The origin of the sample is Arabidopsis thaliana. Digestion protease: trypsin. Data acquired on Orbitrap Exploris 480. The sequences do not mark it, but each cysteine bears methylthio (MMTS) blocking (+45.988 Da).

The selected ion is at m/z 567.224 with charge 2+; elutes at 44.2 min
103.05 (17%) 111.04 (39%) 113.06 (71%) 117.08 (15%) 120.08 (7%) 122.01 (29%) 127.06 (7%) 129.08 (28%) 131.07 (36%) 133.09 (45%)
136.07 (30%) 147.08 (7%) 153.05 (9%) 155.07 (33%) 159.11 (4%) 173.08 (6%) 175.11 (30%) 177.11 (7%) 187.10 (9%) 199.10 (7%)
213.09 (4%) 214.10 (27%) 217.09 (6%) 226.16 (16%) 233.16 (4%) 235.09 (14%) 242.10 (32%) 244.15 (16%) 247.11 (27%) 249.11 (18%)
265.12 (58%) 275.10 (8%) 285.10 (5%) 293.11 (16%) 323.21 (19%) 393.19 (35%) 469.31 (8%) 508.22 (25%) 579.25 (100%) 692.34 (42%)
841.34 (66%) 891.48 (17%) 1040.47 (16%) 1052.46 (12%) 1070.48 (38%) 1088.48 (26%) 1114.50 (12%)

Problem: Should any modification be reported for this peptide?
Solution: Modifications to report: none.

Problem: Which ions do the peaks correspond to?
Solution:
393.19	y3 +MSR
508.22	y4 +D
579.25	y5 +A
692.34	y6 +I
841.34	y7 +C
293.11	b2 +EY
275.10	b2-H2O
265.12	a2
136.07	imm(Y)

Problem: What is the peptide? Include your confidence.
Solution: EYCIADMSR - secure, 99%

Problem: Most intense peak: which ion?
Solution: m/z 579.25, ion y5, the last 5 residues (ADMSR), charge 1+.

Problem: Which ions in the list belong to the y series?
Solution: y3, y4, y5, y6 and y7.